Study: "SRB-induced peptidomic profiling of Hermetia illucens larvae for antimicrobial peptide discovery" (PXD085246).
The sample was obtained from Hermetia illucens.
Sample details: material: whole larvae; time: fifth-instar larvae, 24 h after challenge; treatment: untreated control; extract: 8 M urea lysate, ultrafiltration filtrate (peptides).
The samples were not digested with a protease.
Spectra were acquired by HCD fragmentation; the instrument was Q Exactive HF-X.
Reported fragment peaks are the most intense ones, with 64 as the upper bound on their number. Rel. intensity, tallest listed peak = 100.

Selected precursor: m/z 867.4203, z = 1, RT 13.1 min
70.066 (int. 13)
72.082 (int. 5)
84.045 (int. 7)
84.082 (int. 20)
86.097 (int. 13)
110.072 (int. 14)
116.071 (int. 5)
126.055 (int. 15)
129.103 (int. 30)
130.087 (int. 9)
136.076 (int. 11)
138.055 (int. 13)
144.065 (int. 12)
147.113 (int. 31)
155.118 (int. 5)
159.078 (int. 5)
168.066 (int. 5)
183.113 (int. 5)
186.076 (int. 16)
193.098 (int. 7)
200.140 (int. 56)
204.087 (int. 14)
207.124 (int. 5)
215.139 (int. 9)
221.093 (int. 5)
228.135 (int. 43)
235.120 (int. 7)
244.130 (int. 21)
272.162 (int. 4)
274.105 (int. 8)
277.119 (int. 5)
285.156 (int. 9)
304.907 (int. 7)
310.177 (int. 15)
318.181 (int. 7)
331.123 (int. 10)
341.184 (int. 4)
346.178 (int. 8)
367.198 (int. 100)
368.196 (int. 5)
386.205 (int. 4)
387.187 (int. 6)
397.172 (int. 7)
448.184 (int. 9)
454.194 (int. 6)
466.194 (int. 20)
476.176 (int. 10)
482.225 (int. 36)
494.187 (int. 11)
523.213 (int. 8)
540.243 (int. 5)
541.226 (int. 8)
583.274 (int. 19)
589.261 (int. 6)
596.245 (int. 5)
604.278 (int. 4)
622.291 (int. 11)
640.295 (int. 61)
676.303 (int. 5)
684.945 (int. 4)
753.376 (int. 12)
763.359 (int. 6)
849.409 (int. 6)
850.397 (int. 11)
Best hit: NIGTDGYK
How sure: near certain
Alternatives: none
Mods: none
Molecular formula: C37H58N10O14
Error: -0.4 ppm
Peak assignments: 84.082 immonium K-NH3; 86.097 immonium L/I; 129.103 y1-H2O; 136.076 immonium Y; 147.113 y1; 159.078 GT internal; 193.098 GY-CO internal; 200.140 a2; 221.093 GY internal; 228.135 b2; 272.162 IGT internal; 274.105 GTD internal; 285.156 b3; 310.177 y2; 331.123 GTDG internal; 367.198 y3; 368.196 b4-H2O; 386.205 b4; 387.187 IGTD internal; 482.225 y4; 540.243 b6-H2O; 541.226 b6-NH3; 583.274 y5; 640.295 y6; 753.376 y7; 849.409 p-H2O; 850.397 p-NH3